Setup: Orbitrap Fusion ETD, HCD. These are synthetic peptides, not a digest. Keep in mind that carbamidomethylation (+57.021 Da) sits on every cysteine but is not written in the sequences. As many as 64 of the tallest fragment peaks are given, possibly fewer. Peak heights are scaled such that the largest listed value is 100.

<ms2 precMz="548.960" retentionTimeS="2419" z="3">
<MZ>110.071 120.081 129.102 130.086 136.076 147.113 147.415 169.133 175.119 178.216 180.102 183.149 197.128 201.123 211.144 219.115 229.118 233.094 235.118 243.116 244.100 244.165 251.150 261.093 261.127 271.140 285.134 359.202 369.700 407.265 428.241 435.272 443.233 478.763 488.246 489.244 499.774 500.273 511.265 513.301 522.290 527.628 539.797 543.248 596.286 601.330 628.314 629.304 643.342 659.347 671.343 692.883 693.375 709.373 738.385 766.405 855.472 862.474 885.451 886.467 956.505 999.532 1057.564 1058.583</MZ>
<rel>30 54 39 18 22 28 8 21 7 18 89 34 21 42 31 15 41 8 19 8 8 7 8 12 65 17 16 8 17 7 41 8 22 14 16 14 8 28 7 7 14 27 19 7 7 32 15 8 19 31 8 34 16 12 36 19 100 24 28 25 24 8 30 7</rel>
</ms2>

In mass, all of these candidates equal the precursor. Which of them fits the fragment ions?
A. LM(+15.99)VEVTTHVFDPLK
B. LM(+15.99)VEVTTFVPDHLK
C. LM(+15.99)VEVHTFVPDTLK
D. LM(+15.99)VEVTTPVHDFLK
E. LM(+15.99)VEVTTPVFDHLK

Choice D (LM(+15.99)VEVTTPVHDFLK).

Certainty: firm, 99%
What each peak is:
mz,ion
855.472,y(7)
261.127,b(2)
120.081,imm. F
428.241,y(7)(2+)
129.102,y(1)-18
692.883,y(12)(2+)
659.347,y(5)
110.071,imm. H
1057.564,y(9)
147.113,y(1)
527.628,prec-64(3+)
956.505,y(8)
197.128,b(2)-64
766.405,y(13)(2+)
643.342,y(11)(2+)
130.086,y(1)-17
693.375,y(12)(2+) 13C
489.244,b(4)
522.290,y(4)
478.763,y(8)(2+)
709.373,int. PVHDFL
671.343,b(6)-18
243.116,b(2)-18
511.265,y(13)(3+)
596.286,int. PVHDF
407.265,y(3)
1058.583,y(9) 13C